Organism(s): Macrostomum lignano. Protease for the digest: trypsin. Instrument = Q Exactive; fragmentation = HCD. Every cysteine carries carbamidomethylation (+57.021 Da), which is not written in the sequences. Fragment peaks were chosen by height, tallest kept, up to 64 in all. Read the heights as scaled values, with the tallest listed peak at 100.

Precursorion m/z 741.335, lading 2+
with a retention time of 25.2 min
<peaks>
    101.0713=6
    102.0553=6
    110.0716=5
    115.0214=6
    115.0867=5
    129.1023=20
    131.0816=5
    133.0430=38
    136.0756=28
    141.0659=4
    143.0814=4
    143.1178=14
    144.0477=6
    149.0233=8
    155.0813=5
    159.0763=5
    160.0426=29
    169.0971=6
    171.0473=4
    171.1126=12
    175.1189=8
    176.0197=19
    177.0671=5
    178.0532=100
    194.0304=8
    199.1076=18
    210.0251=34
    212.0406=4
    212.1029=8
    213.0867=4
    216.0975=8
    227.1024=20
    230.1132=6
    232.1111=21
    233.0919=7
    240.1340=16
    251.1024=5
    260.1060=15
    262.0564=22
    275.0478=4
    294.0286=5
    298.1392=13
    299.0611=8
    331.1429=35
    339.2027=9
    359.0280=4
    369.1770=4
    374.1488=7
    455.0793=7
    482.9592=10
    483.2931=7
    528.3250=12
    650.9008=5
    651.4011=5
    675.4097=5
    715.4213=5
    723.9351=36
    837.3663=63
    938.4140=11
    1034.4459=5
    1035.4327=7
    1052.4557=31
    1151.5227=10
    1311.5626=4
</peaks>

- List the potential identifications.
  AVCVNTPGGYQCR, probability 0.99

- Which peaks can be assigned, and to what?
  Imm-Q at 101.0713, Imm-C(cam) at 133.0430, Imm-Y at 136.0756, a(2) at 143.1178, b(2) at 171.1126, y(1) at 175.1189, int PGG at 212.1029, b(3) at 331.1429, int CVN at 374.1488, y(7) at 837.3663, y(8) at 938.4140, y(9)-H2O at 1034.4459, y(9)-NH3 at 1035.4327, y(9) at 1052.4557, y(10) at 1151.5227, y(11) at 1311.5626

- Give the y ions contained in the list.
  y1, y7, y8, y9, y10 and y11.

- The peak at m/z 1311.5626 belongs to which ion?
  mz=1311.5626; ion=y(11); description=the last 11 residues (CVNTPGGYQCR), charge 1+